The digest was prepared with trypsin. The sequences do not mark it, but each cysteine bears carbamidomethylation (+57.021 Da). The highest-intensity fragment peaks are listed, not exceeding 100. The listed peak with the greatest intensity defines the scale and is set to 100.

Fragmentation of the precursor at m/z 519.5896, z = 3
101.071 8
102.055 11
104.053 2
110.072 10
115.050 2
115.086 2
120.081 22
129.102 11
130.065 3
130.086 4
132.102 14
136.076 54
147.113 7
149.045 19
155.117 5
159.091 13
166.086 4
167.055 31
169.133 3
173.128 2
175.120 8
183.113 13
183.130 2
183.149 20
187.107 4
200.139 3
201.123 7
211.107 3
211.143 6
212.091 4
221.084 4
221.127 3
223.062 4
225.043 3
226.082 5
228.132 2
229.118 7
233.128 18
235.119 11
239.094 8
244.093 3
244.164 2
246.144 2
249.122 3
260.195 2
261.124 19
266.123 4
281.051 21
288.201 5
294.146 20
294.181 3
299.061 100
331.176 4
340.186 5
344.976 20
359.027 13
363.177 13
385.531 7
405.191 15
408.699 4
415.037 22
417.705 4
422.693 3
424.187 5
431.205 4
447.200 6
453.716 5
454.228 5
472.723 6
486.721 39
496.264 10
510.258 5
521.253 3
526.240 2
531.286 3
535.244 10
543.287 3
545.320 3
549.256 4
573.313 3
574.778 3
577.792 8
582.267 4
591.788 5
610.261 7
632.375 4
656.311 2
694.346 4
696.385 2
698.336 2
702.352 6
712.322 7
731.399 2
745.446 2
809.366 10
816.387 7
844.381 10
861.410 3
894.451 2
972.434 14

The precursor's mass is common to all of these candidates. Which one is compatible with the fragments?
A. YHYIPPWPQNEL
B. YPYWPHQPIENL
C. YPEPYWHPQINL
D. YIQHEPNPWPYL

Result: B, YPYWPHQPIENL. b and y ions matched to peaks: 2 for A, 12 for B, 4 for C and 1 for D.

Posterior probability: 0.99
Peaks accounted for: 136.076: imm Y, 486.721: b7++, 261.124: b2, 233.128: a2, 972.434: b7, 132.102: y1, 159.091: imm W, 363.177: internal PHQ, 102.055: imm E, 844.381: b6, 535.244: b8++, 110.072: imm H, 101.071: imm Q, 229.118: y2-NH3, 816.387: a6, 610.261: b4, 702.352: internal PHQPIE, 447.200: internal PYW, 591.788: b9++, 424.187: b3, 340.186: internal PIE, 454.228: internal PIEN, 582.267: a4, 549.256: internal WPHQ, 573.313: internal PHQPI, 422.693: b6++, 526.240: b8-H2O++, 246.144: y2, 656.311: b10++, 228.132: y2-H2O